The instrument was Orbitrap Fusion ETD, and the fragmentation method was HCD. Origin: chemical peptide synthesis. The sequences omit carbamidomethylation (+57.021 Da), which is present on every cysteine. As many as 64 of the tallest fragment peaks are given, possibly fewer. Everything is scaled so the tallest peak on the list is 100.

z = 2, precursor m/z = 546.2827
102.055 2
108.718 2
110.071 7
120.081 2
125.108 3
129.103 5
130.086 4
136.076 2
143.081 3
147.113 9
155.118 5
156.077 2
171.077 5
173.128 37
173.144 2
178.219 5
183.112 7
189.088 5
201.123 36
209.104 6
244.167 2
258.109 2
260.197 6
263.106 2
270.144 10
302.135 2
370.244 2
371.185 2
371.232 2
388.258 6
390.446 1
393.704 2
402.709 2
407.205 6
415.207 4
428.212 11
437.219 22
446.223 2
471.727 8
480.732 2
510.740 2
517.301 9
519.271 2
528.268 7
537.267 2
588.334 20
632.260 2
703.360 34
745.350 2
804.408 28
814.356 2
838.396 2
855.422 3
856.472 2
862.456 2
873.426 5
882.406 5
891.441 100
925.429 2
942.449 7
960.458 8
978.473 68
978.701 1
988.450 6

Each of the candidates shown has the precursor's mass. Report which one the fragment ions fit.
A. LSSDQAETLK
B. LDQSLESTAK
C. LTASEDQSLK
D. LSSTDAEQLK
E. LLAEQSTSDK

LSSTDAEQLK, option D.

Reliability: secure, 99%
Assigned peaks: 147.113 = y(1); 260.197 = y(2); 388.258 = y(3); 517.301 = y(4); 588.334 = y(5); 703.360 = y(6); 804.408 = y(7); 402.709 = y(7)²⁺; 891.441 = y(8); 446.223 = y(8)²⁺; 978.473 = y(9); 201.123 = b(2); 129.103 = y(1)-H2O; 130.086 = y(1)-NH3; 370.244 = y(3)-H2O; 371.232 = y(3)-NH3; 393.704 = y(7)-H2O²⁺; 873.426 = y(8)-H2O; 437.219 = y(8)-H2O²⁺; 960.458 = y(9)-H2O; 480.732 = y(9)-H2O²⁺; 183.112 = b(2)-H2O; 270.144 = b(3)-H2O; 814.356 = b(8)-H2O; 173.128 = a(2); 171.077 = internal ST-H2O; 189.088 = internal ST; 258.109 = internal EQ; 102.055 = imm(E)